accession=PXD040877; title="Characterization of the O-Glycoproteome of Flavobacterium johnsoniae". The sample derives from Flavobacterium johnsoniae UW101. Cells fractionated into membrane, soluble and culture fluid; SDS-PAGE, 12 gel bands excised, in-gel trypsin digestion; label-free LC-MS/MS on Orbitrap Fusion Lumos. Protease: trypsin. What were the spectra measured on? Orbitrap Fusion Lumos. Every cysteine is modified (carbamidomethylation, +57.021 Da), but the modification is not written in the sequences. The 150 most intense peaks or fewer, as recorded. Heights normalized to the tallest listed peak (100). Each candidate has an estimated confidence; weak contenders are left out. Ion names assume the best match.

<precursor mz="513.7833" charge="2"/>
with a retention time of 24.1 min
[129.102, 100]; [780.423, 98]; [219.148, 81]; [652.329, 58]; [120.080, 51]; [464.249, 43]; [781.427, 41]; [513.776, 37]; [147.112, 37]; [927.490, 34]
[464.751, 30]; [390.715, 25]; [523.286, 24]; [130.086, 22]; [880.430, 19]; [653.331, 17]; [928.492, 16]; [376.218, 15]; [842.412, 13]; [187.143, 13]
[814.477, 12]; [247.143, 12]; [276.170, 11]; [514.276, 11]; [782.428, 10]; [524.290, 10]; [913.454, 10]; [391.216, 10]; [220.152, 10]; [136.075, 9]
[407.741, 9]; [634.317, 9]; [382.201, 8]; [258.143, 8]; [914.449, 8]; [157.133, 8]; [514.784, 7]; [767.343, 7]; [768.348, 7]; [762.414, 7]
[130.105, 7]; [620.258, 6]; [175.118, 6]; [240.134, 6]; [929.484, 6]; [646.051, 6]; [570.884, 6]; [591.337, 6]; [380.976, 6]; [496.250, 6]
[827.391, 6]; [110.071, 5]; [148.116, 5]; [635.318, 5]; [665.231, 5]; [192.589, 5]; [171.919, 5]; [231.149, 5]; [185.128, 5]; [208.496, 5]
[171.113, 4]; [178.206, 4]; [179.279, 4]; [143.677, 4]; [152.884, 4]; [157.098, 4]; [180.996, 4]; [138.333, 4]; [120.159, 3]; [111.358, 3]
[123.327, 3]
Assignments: 129.102 is y1-H2O, 780.423 is y6, 219.148 is a2, 652.329 is y5, 120.080 is immonium F, 464.249 is y7++, 781.427 is y6 iso1, 147.112 is y1, 927.490 is y7, 464.751 is y7++ iso1, 390.715 is y6++, 523.286 is y4, 130.086 is y1-NH3, 653.331 is y5 iso1, 928.492 is y7 iso1, 376.218 is y3, 247.143 is b2, 276.170 is internal FK, 782.428 is y6 iso2, 524.290 is y4 iso1, 391.216 is y6++ iso1, 220.152 is a2 iso1, 634.317 is b5-NH3, 382.201 is y6-NH3++, 258.143 is y2-NH3, 762.414 is y6-H2O, 130.105 is y1-H2O iso1, 148.116 is y1 iso1, 635.318 is b5-NH3 iso1
Ranking:
1. VFKEFTQK (very strong, 99%)
Mods: none; Calculated mass: 1025.5546 Da; Error: -2.5 ppm; Matched intensity: 72%; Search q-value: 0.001; Protein match: Hypothetical lipoprotein (Fjoh_2152, A5FHY2); Protein positions: 218-225; Taxon: Flavobacterium johnsoniae